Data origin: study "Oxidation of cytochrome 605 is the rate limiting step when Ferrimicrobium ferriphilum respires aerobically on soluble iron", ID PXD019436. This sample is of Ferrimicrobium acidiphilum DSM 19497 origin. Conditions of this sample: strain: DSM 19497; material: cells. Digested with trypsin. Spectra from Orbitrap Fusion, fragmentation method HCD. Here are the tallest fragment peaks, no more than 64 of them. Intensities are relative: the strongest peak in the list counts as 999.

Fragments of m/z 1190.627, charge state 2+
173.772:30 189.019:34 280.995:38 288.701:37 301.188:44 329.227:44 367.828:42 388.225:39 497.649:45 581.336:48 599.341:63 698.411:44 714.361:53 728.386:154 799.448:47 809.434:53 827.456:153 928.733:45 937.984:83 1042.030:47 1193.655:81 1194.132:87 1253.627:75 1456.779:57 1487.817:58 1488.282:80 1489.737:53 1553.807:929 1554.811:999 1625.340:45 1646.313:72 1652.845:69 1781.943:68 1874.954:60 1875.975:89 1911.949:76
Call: TAALLEQ[Deamidated]VPGMTTAFFSILSPGK
P(correct): 0.90
Modified residues: deamidation on Q7 | Elemental formula: C109H174N24O33S | Intensity explained: 65% | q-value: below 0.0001 | Protein's organism: Ferrimicrobium acidiphilum | Order not fixed by the main ion series: T1-E6, G10-L19, P21-K23
Peak annotations: 301.188: y3; 388.225: y4; 581.336: b6-H2O; 599.341: b6; 728.386: b7; 809.434: b8-H2O; 827.456: b8; 1456.779: y14; 1553.807: y15; 1554.811: y15 iso1; 1781.943: y17